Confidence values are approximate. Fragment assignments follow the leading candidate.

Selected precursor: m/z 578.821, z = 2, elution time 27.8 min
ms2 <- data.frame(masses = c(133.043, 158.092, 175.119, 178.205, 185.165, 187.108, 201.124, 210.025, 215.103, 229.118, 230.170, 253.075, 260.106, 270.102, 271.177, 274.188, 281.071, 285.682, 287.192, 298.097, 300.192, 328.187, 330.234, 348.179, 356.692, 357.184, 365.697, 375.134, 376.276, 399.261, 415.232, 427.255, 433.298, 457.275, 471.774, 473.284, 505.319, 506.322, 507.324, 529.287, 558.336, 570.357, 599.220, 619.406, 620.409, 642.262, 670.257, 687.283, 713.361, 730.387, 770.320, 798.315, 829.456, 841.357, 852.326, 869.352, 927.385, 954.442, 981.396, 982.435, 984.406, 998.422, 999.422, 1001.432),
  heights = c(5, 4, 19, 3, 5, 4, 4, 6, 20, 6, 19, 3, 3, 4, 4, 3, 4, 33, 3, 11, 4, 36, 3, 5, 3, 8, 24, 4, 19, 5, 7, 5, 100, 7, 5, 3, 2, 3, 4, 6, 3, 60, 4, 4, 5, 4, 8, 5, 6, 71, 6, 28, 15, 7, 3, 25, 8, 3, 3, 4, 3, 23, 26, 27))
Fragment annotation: 376.276 is y1 +K[+229.1629], 433.298 is y2 +G, 570.357 is y3 +H, 730.387 is y4 +C[+57.0215], 365.697 is y4++, 829.456 is y5 +V, 415.232 is y5++, 471.774 is y6++ +L, 529.287 is y7++ +D, 215.103 is b2 +VD, 328.187 is b3 +L, 427.255 is b4 +V, 713.361 is y4-NH3, 357.184 is y4-NH3++, 187.108 is a2, 300.192 is a3, 399.261 is a4, 201.124 is internal DL-CO, 229.118 is internal DL, 260.106 is internal VC[+57.0215], 270.102 is internal C[+57.0215]H-CO, 298.097 is internal C[+57.0215]H, 133.043 is immonium C(cam), 230.170 is tag ion
Ranking:
* VDLVC[+57.0215]HGK[+229.1629]: 0.99
Explained intensity: 58%
Cleavages seen: 7 of 7
Order not fixed by the main ion series: none

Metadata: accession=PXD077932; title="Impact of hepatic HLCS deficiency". organism=Mus musculus. The peptides come from proteins digested with trypsin. Acquisition details: instrument Orbitrap Fusion Lumos, fragmentation HCD.